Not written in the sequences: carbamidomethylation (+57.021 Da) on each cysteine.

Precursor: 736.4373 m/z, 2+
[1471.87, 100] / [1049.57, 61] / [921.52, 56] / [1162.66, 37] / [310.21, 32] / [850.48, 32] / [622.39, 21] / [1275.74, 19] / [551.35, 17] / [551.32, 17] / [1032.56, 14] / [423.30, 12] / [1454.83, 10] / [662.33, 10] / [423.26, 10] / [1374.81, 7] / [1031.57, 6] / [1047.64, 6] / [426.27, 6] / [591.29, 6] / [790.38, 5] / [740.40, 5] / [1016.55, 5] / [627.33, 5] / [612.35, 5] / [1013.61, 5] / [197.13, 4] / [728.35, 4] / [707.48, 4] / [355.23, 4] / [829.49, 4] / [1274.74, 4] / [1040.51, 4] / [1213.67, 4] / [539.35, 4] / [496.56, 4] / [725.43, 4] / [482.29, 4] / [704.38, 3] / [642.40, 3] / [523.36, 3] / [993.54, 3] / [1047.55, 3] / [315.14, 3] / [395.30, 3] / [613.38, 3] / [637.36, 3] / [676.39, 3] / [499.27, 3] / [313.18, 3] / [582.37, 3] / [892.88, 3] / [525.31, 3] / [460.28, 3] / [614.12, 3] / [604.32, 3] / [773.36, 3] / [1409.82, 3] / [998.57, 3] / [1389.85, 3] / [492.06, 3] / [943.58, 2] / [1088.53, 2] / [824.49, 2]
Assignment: PVIIQALWQYIK 99%
Modifications: none | Calculated mass: 1470.8599 Da | Error: +0.1 ppm | Intensity explained: 74% | Backbone bonds with an ion: 8 of 11 | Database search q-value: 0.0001 | Species: Mus musculus | Neutral mass: 1470.860 Da | Order not fixed by the main ion series: L7-W8, Y10-K12
Assigned peaks: y3+ = 423.26, y4+ = 551.32, y6+ = 850.48, y7+ = 921.52, y8+ = 1049.57, y9+ = 1162.66, y10+ = 1275.74, y11+ = 1374.81, b2+ = 197.13, b3+ = 310.21, b4+ = 423.30, b5+ = 551.35, b6+ = 622.39, y8-NH3+ = 1032.56, a4+ = 395.30, a5+ = 523.36, prec+ = 1471.87, int IQA = 313.18, int WQ = 315.14, int IIQA = 426.27, int QALW = 499.27, int LWQY = 591.29

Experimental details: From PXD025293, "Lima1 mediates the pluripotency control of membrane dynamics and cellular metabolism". Species sampled: Mus musculus. Proximity-biotinylated lysates (1 mg) digested with LysC/trypsin; biotinylated peptides enriched with anti-biotin antibody beads; C18 Stage tips; nanoElute C18 90 min gradient; timsTOF Pro positive mode PASEF. Recorded for this sample: treatment: proximity-dependent biotinylation of Lima1 interactors; extract: anti-biotin antibody enrichment of biotinylated peptides. The peptides come from proteins digested with trypsin. Mass spectrometer: timsTOF Pro. These are deconvoluted peaks, so an ion of higher charge, the precursor included, can appear at its 1+ m/z.